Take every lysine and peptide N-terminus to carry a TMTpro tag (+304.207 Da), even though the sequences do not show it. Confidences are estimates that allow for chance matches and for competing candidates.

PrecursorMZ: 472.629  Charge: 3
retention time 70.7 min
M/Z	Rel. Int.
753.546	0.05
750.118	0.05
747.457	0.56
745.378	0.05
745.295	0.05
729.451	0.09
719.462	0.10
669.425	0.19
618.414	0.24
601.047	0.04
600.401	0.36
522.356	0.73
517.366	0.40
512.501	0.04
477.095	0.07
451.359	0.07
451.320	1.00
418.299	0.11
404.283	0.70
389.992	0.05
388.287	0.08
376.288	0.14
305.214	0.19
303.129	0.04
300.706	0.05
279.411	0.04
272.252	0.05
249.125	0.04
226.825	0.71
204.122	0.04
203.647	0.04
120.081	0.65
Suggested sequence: VITEFAK
Reliability: 0.99
PTMs: only the fixed ones
Theoretical neutral mass: 1414.8681 Da
Explained intensity: 76%
Protein: Holliday junction branch migration complex subunit RuvB (ruvB, P61529)
Location: 316-322
Organism: Bdellovibrio bacteriovorus
Precursor neutral mass: 1414.865 Da
Residues whose order the peaks leave open: none
Annotated peaks: 120.081 -> imm. F; 305.214 -> cleaved tag; 376.288 -> a1; 404.283 -> b1; 451.320 -> y1; 517.366 -> b2; 522.356 -> y2; 600.401 -> b3-H2O; 618.414 -> b3; 669.425 -> y3; 719.462 -> a4; 729.451 -> b4-H2O; 747.457 -> b4

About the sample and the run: The material is from Bdellovibrio bacteriovorus HD100. Conditions of this sample: strain: HD100 and K-12 MG1655; material: cell pellet; genotype: wild type; medium: Ca/HEPES buffer. The digesting enzyme was trypsin. The experiment used Orbitrap Fusion Lumos as its mass spectrometer.